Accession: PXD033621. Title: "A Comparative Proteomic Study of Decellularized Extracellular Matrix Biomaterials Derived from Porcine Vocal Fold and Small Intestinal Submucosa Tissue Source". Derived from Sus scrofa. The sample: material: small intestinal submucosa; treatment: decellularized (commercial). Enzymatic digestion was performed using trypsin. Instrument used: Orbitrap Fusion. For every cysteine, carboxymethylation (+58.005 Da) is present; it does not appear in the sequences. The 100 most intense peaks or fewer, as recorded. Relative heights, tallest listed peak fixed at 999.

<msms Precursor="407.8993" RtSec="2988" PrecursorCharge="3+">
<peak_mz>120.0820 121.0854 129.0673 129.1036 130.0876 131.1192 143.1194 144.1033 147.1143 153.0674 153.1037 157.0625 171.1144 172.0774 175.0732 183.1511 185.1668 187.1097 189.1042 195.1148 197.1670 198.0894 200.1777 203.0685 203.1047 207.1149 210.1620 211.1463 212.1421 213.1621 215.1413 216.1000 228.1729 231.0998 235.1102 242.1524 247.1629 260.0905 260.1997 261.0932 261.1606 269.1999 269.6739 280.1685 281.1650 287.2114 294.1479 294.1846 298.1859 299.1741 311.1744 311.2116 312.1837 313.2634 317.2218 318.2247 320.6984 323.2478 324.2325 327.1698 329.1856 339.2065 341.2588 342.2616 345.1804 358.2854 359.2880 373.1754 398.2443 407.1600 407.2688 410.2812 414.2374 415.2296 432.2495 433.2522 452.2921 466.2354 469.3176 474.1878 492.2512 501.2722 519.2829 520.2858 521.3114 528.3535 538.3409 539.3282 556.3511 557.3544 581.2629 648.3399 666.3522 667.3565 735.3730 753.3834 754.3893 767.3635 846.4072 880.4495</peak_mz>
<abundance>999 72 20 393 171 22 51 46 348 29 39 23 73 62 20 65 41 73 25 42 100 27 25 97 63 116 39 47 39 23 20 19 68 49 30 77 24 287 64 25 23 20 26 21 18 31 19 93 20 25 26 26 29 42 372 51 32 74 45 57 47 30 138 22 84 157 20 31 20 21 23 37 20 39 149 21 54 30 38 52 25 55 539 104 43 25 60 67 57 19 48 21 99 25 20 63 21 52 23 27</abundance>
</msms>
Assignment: KVLQSFSDGLK, 0.99
Chemical formula: C55H92N14O17 | Theoretical neutral mass: 1220.6765 Da | Error: -0.3 ppm | Bonds covered: 9 of 10 | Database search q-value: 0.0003 | Precursor neutral mass: 1220.676 Da
Ions assigned: 120.08 F immonium; 121.09 F immonium isotope; 129.10 y1-H2O+; 130.09 y1-NH3+; 143.12 int. GL-CO; 147.11 y1+; 171.11 int. GL; 175.07 int. SD-CO; 185.17 int. VL-CO; 198.09 int. QS-H2O; 200.18 a2+; 203.07 int. SD; 207.11 int. SF-CO; 210.16 b2-H2O+; 211.15 b2-NH3+; 213.16 int. VL; 216.10 int. QS; 228.17 b2+; 235.11 int. SF; 242.15 int. LQ; 260.09 int. SDG; 260.20 y2+; 261.09 int. SDG isotope; 269.67 b5-H2O++; 311.17 int. LQS-H2O; 313.26 a3+; 317.22 y3+; 318.22 y3+ isotope; 323.25 b3-H2O+; 324.23 b3-NH3+; 329.19 int. LQS; 341.26 b3+; 342.26 b3+ isotope; 373.18 int. SDGL; 407.16 int. FSDG; 414.24 y4-H2O+; 432.25 y4+; 433.25 y4+ isotope; 452.29 b4-NH3+; 469.32 b4+; 501.27 y5-H2O+; 519.28 y5+; 520.29 y5+ isotope; 528.35 a5+; 538.34 b5-H2O+; 539.33 b5-NH3+; 556.35 b5+; 557.35 b5+ isotope; 648.34 y6-H2O+; 666.35 y6+; 667.36 y6+ isotope; 735.37 y7-H2O+; 753.38 y7+; 754.39 y7+ isotope